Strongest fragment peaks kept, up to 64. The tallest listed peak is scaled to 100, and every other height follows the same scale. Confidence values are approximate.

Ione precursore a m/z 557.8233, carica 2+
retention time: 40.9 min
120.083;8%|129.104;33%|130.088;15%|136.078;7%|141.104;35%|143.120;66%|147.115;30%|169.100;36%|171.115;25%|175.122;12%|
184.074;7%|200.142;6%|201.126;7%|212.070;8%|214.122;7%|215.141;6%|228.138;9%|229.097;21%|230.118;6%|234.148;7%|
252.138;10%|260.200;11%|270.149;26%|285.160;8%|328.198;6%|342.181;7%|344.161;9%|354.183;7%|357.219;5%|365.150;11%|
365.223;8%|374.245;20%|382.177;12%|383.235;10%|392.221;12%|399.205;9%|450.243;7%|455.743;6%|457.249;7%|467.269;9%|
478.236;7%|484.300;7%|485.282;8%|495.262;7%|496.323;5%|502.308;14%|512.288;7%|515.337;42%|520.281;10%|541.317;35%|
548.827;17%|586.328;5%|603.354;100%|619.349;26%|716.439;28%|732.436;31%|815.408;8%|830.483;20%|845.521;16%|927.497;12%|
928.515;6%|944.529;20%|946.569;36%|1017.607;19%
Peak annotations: y1 +K at 147.115; y2 +L at 260.200; y3 +N at 374.245; y4 +Q at 502.308; y5 +T at 603.354; y6 +I at 716.439; y7 +N at 830.483; y8 +N at 944.529; b2 +GL at 171.115; b3 +N at 285.160; b4 +N at 399.205; b5 +I at 512.288; y1-H2O at 129.104; y1-NH3 at 130.088; y3-NH3 at 357.219; y4-NH3 at 485.282; y5-NH3 at 586.328; y8-NH3 at 927.497; b4-NH3 at 382.177; b5-NH3 at 495.262; a2 at 143.120; int. LNN at 342.181; int. TQN at 344.161; int. NITQ at 457.249
Call: GLNNITQNLK [0.99]
Mods: none
Molecular formula: C47H83N15O16
Explained intensity: 46%
Cleavages seen: 8 of 9
Precursor neutral mass: 1113.632 Da
Order taken from the database: G1-L2

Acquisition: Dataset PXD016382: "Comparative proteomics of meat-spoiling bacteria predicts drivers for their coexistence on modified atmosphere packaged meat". Sample details: material: bacterial cells; medium: meat simulation medium; time: exponential growth phase. Protein cleavage by trypsin. Fragmentation: HCD; instrument: Q Exactive HF-X.